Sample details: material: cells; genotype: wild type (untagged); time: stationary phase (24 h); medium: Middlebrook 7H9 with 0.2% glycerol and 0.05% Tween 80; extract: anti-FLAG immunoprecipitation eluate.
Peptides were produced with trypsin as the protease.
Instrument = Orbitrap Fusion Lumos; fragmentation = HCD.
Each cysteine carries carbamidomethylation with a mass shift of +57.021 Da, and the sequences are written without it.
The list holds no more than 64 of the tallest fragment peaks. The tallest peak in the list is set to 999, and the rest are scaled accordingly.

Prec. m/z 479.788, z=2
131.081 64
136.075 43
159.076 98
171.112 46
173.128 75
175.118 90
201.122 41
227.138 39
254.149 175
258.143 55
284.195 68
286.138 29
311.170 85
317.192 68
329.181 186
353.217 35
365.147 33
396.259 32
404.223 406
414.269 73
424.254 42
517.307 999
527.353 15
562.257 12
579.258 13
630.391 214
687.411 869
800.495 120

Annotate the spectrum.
{"y_1": 175.118, "y_3": 317.192, "y_4": 404.223, "y_5": 517.307, "y_6": 630.391, "y_7": 687.411, "y_8": 800.495, "b_2": 159.076, "b_4": 329.181, "b_3-H2O": 254.149, "b_4-H2O": 311.170, "b_5-H2O": 424.254, "a_2": 131.081, "LG internal": 171.112, "SL-CO internal": 173.128, "SL internal": 201.122, "SLG internal": 258.143, "LGI internal": 284.195}

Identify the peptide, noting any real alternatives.
ASLGIISAAR
P(correct): 99%
Alternatives: none

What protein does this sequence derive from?
AAA_3 ATPase associated with various cellular activities (MSMEI_3066, I7FDE1), residues 297 to 306 (other genes whose proteins hold it: 1).